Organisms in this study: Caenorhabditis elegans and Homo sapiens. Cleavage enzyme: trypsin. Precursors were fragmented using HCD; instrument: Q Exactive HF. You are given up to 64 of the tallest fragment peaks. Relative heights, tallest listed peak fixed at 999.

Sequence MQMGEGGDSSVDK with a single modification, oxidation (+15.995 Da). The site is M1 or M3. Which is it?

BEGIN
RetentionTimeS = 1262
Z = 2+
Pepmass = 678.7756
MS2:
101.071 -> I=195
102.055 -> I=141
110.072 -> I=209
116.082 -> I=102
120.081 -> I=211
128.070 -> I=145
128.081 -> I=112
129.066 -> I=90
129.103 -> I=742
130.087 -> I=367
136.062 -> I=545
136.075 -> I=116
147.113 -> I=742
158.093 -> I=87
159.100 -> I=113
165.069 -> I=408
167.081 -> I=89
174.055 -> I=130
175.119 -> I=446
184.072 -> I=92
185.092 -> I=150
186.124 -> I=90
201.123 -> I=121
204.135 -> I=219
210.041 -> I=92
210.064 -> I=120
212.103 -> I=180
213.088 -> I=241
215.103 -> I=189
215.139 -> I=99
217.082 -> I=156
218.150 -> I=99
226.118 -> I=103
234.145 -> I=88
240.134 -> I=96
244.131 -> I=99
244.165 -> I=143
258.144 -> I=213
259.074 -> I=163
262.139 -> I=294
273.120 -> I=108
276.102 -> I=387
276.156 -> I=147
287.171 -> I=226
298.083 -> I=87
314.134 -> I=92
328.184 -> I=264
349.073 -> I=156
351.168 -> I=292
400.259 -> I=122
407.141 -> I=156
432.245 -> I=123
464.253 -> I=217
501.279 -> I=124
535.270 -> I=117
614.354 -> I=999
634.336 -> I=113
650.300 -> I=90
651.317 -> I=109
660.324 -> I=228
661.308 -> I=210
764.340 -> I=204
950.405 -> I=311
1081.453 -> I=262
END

The modification must be on M1, not on M3, to fit b2 at 276.102 and y11 at 1081.453. The modification sits at M1, so the peptide is M[Oxidation]QMGEGGDSSVDK.

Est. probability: 99%
Peaks accounted for:
* 147.113 = y1
* 262.139 = y2
* 535.270 = y5
* 650.300 = y6
* 764.340 = y8
* 950.405 = y10
* 1081.453 = y11
* 276.102 = b2
* 407.141 = b3
* 129.103 = y1-18
* 130.087 = y1-17
* 244.131 = y2-18
* 212.103 = b2-64
* 259.074 = b2-17
* 101.071 = imm(Q)
* 102.055 = imm(E)